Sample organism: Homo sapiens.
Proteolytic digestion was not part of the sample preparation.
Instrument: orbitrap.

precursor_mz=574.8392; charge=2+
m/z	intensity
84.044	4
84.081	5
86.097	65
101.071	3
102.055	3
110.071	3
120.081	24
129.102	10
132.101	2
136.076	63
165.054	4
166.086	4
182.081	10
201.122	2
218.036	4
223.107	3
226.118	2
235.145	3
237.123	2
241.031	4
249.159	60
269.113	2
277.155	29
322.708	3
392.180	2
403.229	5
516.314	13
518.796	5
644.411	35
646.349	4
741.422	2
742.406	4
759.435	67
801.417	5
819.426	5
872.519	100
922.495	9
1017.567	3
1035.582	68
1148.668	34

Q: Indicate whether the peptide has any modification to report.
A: No, nothing to report.

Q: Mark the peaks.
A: 132.101 y1 +L, 403.229 y3 +RD, 516.314 y4 +I, 644.411 y5 +K, 322.708 y5++, 759.435 y6 +D, 872.519 y7 +L, 1035.582 y8 +Y, 277.155 b2 +IY, 1017.567 b8, 741.422 y6-H2O, 742.406 y6-NH3, 249.159 a2, 1148.668 parent, 392.180 YLD internal, 84.081 imm. K-NH3, 86.097 imm. L/I, 136.076 imm. Y

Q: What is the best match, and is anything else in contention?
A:
1) IYLDKIRDL	secure

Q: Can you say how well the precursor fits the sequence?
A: That is an error of +3.3 ppm, since the calculated m/z is 574.8373.

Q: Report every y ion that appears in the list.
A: y1, y3, y4, y5, y6, y7 and y8.